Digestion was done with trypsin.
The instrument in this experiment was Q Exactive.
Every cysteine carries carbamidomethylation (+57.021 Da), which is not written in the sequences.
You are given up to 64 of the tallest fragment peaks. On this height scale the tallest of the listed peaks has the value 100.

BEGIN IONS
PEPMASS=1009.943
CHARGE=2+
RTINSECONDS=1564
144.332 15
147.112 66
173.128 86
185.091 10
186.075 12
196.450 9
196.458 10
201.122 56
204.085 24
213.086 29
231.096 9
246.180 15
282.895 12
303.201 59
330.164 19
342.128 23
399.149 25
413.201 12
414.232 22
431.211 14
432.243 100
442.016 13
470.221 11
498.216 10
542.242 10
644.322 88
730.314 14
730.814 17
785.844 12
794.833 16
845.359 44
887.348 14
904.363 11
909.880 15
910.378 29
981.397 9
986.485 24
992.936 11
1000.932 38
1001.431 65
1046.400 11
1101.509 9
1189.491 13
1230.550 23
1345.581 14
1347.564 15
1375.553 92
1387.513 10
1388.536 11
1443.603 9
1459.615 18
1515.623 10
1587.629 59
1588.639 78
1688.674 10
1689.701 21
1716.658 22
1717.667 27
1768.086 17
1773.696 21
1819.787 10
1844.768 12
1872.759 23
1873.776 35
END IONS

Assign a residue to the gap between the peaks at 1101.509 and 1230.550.
The observed gap, 129.041, agrees with the residue mass of glutamate (E), 129.043.

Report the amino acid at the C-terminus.
Lysine [K].

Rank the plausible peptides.
SLETENDEDRGEPDEGVK [0.99]

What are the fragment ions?
147.112 (y1 +K); 246.180 (y2 +V); 303.201 (y3 +G); 432.243 (y4 +E); 644.322 (y6 +PD); 986.485 (y9 +RGE); 1101.509 (y10 +D); 1230.550 (y11 +E); 1345.581 (y12 +D); 1459.615 (y13 +N); 730.314 (y13²⁺); 794.833 (y14²⁺ +E); 1689.701 (y15 +T); 845.359 (y15²⁺); 909.880 (y16²⁺ +E); 201.122 (b2 +SL); 330.164 (b3 +E); 431.211 (b4 +T); 1189.491 (b10); 1375.553 (b12 +GE); 1587.629 (b14 +PD); 1716.658 (b15 +E); 1773.696 (b16 +G); 887.348 (b16²⁺); 1872.759 (b17 +V); 414.232 (y4-H2O); 413.201 (b4-H2O); 542.242 (b5-H2O); 173.128 (a2); 1347.564 (a12); 1688.674 (a15); 1844.768 (a17); 1000.932 (precursor-H2O²⁺); 1001.431 (precursor-NH3²⁺); 185.091 (int(PD-CO)); 213.086 (int(PD)); 231.096 (int(ET)); 342.128 (int(EPD)); 399.149 (int(GEPD)); 498.216 (int(PDEGV)); 730.814 (y13²⁺ iso1); 910.378 (y16²⁺ iso1); 1588.639 (b14 iso1); 1717.667 (b15 iso1); 1873.776 (b17 iso1)

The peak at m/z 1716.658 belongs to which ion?
Ion: b15. m/z: 1716.658. Corresponds to the first 15 residues (SLETENDEDRGEPDE), charge 1+.